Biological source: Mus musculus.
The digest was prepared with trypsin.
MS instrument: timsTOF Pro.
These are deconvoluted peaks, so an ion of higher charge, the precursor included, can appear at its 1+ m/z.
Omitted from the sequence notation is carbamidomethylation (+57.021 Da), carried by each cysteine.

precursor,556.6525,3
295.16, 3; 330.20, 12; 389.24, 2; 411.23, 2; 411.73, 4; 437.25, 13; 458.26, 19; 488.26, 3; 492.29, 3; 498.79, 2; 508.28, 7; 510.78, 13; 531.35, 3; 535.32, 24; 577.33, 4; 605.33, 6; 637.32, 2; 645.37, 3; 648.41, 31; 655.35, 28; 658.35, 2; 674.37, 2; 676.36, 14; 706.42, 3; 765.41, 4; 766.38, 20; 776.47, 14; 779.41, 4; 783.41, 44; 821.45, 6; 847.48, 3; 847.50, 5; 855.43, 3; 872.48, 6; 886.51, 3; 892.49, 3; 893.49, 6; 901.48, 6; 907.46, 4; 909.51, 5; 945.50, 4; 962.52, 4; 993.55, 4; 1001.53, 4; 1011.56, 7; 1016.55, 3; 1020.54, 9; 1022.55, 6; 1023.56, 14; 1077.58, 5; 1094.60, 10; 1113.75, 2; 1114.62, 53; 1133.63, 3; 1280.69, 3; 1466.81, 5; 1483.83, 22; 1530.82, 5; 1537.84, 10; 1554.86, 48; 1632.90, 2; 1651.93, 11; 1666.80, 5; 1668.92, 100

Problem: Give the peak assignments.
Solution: 535.32: y4; 648.41: y5; 776.47: y6; 847.50: y7; 962.52: y8; 645.37: y10 2+; 1483.83: y12; 1554.86: y13; 492.29: b5; 706.42: b6; 821.45: b7; 411.23: b7 2+; 892.49: b8; 1020.54: b9; 510.78: b9 2+; 1133.63: b10; 1280.69: b11; 945.50: y8-NH3; 1466.81: y12-NH3; 1537.84: y13-NH3

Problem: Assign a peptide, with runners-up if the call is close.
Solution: IAGHLK[hydroxyisobutyryl]DAQLFIQK 90%